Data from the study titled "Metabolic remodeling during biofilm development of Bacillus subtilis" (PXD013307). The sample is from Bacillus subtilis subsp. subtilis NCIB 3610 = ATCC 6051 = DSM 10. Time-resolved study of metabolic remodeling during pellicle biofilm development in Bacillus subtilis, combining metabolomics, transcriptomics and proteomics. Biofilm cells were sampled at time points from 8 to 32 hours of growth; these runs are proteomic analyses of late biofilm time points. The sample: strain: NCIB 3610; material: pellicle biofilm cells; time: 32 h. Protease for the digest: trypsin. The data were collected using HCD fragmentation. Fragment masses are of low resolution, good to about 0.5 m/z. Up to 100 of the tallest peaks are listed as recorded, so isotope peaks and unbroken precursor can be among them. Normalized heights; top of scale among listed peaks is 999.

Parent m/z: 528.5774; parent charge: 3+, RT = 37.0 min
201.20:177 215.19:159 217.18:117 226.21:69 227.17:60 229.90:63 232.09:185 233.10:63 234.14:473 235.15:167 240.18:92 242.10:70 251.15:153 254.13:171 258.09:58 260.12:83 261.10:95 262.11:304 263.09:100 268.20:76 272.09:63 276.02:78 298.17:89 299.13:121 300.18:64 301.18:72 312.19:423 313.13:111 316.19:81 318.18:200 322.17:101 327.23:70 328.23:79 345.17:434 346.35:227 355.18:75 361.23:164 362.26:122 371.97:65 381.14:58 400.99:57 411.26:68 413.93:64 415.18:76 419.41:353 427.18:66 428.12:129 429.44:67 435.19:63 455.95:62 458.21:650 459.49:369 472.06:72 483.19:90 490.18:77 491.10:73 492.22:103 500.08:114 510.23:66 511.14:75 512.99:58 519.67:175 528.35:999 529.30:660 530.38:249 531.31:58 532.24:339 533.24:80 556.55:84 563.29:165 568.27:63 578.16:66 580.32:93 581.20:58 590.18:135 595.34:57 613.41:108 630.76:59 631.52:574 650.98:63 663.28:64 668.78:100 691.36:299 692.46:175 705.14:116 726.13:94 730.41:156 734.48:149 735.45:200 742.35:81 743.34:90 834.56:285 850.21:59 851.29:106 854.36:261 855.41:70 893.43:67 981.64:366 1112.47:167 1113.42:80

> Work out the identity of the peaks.
312.19 y2 +HR
427.18 y3 +D
834.56 y6 +EDY
981.64 y7 +F
1112.47 y8 +M
613.41 y9++ +L
201.20 b2 +VT
1113.42 y8 isotope

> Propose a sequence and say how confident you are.
VTGTLMFEDYDHR [0.99]